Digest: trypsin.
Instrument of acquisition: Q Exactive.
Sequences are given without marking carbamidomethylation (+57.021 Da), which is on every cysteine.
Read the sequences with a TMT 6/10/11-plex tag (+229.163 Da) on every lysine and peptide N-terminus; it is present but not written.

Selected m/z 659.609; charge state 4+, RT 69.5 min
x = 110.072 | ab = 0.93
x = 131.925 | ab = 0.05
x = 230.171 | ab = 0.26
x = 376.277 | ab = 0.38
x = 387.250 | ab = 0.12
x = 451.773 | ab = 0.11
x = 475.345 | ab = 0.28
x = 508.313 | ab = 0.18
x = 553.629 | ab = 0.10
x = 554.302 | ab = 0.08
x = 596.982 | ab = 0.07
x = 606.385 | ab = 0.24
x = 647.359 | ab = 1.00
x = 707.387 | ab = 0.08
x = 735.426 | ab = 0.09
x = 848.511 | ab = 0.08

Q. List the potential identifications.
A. AKDELYDHLDELEMVK (99%)

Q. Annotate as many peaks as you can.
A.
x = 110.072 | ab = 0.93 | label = imm H
x = 131.925 | ab = 0.05 | label = ?
x = 230.171 | ab = 0.26 | label = intact tag
x = 376.277 | ab = 0.38 | label = y1
x = 387.250 | ab = 0.12 | label = b3++
x = 451.773 | ab = 0.11 | label = b4++
x = 475.345 | ab = 0.28 | label = y2
x = 508.313 | ab = 0.18 | label = b5++
x = 553.629 | ab = 0.10 | label = b10+++
x = 554.302 | ab = 0.08 | label = ?
x = 596.982 | ab = 0.07 | label = ?
x = 606.385 | ab = 0.24 | label = y3
x = 647.359 | ab = 1.00 | label = b7++
x = 707.387 | ab = 0.08 | label = ?
x = 735.426 | ab = 0.09 | label = y4
x = 848.511 | ab = 0.08 | label = y5

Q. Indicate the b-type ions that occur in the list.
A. b3, b4, b5, b7 and b10.

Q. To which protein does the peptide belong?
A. Heat shock 70 kDa protein 4a (hspa4a, Q7ZU46), residues 719 to 734.